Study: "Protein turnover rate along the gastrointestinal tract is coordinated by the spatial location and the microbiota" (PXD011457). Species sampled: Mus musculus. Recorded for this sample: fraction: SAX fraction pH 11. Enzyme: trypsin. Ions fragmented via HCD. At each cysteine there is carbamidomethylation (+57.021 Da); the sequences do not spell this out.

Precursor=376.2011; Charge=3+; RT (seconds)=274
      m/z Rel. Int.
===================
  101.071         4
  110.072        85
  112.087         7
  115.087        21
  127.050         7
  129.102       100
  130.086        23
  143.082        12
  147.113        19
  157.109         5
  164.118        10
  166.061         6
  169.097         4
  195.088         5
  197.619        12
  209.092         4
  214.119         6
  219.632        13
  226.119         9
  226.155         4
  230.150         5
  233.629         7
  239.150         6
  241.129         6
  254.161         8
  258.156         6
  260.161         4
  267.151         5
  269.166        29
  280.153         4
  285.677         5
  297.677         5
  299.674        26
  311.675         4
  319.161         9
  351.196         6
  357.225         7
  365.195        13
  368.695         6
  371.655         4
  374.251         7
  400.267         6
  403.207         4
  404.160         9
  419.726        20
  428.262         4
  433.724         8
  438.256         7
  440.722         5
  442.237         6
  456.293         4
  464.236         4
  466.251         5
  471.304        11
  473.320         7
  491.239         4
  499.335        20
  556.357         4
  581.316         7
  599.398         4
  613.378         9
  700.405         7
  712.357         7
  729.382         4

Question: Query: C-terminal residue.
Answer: K (lysine).

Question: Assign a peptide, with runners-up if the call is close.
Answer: RRGVEMHNK
How sure: 98%
Alternatives: none

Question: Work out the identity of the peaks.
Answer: y(1) (147.113); b(2)^2+ (157.109); b(5)^2+ (299.674); b(6) (729.382); b(6)^2+ (365.195); b(7)^2+ (433.724); y(1)-H2O (129.102); y(1)-NH3 (130.086); b(5)-NH3 (581.316); b(6)-NH3 (712.357); internal-RGVE (442.237); H immonium (110.072); R-NH3 immonium (112.087)